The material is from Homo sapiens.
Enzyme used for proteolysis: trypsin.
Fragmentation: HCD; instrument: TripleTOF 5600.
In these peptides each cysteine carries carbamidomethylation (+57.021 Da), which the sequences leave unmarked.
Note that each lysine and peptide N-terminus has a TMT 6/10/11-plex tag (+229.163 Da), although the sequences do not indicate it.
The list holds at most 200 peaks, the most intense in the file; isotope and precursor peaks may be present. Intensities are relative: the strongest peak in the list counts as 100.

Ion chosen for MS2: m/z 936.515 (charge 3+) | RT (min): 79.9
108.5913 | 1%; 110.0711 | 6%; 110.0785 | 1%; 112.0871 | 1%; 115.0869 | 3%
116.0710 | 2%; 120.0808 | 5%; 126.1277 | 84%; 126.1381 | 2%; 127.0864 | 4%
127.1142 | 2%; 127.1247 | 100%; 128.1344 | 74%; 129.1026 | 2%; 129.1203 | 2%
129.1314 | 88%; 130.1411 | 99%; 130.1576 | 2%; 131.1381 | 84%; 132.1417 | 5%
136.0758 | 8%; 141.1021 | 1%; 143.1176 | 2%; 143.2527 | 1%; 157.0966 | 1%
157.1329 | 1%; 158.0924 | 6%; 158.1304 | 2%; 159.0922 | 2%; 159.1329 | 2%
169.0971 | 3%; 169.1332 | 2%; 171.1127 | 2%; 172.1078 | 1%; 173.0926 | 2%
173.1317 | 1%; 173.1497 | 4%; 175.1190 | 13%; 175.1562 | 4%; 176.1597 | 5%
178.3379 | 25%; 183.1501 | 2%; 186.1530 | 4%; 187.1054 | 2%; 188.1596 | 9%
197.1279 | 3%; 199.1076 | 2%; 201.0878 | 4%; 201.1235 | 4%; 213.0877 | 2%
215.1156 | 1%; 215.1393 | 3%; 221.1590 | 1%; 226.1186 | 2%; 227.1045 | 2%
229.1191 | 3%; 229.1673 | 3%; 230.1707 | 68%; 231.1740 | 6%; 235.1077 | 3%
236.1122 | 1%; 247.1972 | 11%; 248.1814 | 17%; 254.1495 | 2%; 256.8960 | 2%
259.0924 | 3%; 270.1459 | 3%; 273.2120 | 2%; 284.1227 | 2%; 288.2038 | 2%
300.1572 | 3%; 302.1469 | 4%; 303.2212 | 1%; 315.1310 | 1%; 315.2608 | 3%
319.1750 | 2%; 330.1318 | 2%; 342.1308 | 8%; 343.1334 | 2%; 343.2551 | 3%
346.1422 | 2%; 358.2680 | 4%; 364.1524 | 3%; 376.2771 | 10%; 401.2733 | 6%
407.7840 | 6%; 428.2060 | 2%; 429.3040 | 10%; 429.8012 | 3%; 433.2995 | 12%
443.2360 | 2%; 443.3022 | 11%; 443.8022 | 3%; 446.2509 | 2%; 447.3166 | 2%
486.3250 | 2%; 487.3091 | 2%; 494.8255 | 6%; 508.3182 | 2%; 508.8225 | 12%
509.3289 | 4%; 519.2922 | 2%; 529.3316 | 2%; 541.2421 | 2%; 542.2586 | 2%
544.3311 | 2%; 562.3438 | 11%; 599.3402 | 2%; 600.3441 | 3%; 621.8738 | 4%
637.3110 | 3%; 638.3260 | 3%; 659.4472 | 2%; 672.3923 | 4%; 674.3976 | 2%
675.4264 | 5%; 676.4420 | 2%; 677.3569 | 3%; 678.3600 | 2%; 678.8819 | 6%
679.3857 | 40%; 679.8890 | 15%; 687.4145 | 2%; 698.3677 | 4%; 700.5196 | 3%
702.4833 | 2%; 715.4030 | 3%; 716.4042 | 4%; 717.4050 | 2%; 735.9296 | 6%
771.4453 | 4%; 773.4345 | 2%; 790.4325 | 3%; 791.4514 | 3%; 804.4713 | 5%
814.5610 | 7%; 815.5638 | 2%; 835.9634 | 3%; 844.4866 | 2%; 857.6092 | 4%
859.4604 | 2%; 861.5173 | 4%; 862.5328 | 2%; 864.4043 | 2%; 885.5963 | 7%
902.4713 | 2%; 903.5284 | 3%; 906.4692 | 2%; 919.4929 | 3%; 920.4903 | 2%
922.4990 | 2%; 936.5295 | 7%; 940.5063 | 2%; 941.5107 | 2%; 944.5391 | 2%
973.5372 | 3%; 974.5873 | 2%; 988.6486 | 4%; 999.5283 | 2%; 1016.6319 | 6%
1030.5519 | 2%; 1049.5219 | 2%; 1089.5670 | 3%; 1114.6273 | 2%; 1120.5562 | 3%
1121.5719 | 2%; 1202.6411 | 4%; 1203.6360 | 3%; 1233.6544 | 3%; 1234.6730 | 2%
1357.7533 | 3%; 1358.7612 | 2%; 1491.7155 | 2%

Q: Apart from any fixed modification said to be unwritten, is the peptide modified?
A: No.

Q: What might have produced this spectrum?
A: IKNAMPEDIAEYAVEIEGK
Confidence in the match: high, 90%

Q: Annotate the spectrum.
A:
reporter ion: 127.1247
reporter ion: 130.1411
reporter ion: 129.1314
reporter ion: 126.1277
reporter ion: 131.1381
reporter ion: 128.1344
whole tag: 230.1707
b8²⁺: 679.3857
b8²⁺ M+1: 679.8890
y2: 433.2995
b5²⁺: 508.8225
b4²⁺: 443.3022
y3: 562.3438
y1: 376.2771
internal-PED: 342.1308
immonium Y: 136.0758
b4: 885.5963
b3: 814.5610
precursor³⁺: 936.5295
whole tag M+1: 231.1740
b9²⁺: 735.9296
b5: 1016.6319
b3²⁺: 407.7840
y4: 675.4264
reporter ion M+1: 132.1417
y5: 804.4713
b10²⁺: 771.4453
b5²⁺ M+1: 509.3289
b7²⁺: 621.8738
a5: 988.6486
y1-H2O: 358.2680
a1: 315.2608
b8: 1357.7533
b11²⁺: 835.9634
b4²⁺ M+1: 443.8022
b2: 700.5196
internal-AEY: 364.1524
internal-DIA: 300.1572
b1: 343.2551
y7: 974.5873
b3 M+1: 815.5638
y3-H2O: 544.3311
b8 M+1: 1358.7612
internal-PED M+1: 343.1334
internal-AEY-H2O: 346.1422